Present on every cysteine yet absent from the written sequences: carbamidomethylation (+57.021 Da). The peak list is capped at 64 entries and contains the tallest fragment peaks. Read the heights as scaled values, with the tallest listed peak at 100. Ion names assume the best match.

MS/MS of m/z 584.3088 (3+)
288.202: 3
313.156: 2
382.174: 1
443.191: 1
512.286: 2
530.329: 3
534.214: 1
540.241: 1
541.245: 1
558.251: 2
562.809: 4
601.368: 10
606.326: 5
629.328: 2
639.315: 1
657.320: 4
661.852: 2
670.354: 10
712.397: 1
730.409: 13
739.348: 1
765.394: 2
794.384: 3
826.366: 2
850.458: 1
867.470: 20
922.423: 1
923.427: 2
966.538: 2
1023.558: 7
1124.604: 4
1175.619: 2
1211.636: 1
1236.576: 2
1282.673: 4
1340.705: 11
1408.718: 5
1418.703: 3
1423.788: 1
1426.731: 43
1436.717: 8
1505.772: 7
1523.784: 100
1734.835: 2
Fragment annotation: y(2) +LR (288.202) | y(4) +LE (530.329) | y(5) +A (601.368) | y(6) +E (730.409) | y(7) +H (867.470) | y(8) +V (966.538) | y(9) +G (1023.558) | y(9)²⁺ (512.286) | y(10) +T (1124.604) | y(10)²⁺ (562.809) | y(11) +S (1211.636) | y(11)²⁺ (606.326) | y(12) +A (1282.673) | y(13)²⁺ +G (670.354) | y(14) +S (1426.731) | y(15) +P (1523.784) | y(6)-H2O (712.397) | y(14)-H2O (1408.718) | y(15)-H2O (1505.772)
Peptide: AGVPSGASTGVHEALELR [99%]
Modified residues: none
Backbone bonds with an ion: 13 of 17
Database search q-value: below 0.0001
Observed mass: 1749.905 Da
Residues whose order the peaks leave open: A1-V3, L15-E16, L17-R18

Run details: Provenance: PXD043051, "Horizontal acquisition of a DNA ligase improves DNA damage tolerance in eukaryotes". Taxon: Adineta vaga. Sample conditions: material: whole animal soluble protein extract. The digesting enzyme was trypsin. Tandem mass spectra were obtained on timsTOF Pro.